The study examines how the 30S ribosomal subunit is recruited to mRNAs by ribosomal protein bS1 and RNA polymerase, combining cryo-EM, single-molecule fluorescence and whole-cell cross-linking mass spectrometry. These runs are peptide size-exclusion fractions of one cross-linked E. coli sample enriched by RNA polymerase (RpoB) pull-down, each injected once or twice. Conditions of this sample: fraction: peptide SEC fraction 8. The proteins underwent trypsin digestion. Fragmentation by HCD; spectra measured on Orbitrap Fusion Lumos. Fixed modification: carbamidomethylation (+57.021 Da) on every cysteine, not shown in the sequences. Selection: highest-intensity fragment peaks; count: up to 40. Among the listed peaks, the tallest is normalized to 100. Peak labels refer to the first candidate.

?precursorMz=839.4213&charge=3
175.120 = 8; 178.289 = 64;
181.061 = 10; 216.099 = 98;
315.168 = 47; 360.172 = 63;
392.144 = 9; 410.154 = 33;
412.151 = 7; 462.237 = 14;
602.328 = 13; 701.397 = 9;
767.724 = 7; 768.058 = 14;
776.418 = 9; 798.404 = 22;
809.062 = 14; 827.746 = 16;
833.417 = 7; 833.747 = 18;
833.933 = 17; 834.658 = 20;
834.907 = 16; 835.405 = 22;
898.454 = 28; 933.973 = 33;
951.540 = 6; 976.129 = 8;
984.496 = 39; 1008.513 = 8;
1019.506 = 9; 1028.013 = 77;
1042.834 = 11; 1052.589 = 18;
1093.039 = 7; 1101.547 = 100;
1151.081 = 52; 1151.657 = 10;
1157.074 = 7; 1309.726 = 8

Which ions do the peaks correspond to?
m/z 175.12: y1
m/z 216.10: b2
m/z 315.17: b3
m/z 462.24: b4
m/z 602.33: y5
m/z 701.40: y6
m/z 767.72: y21 3+
m/z 768.06: y21 3+ isotope
m/z 776.42: y14 2+
m/z 833.42: precursor-H2O 3+
m/z 833.75: precursor-NH3 3+
m/z 833.93: y15 2+
m/z 898.45: y16 2+
m/z 933.97: y17 2+
m/z 951.54: y8
m/z 984.50: y18 2+
m/z 1019.51: y19-NH3 2+
m/z 1028.01: y19 2+
m/z 1052.59: y9
m/z 1093.04: y20-NH3 2+
m/z 1101.55: y20 2+
m/z 1151.08: y21 2+
m/z 1151.66: y10
m/z 1309.73: y12

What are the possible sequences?
SQVFSTAEDNQSAVTIHVLQGER
How sure: 0.99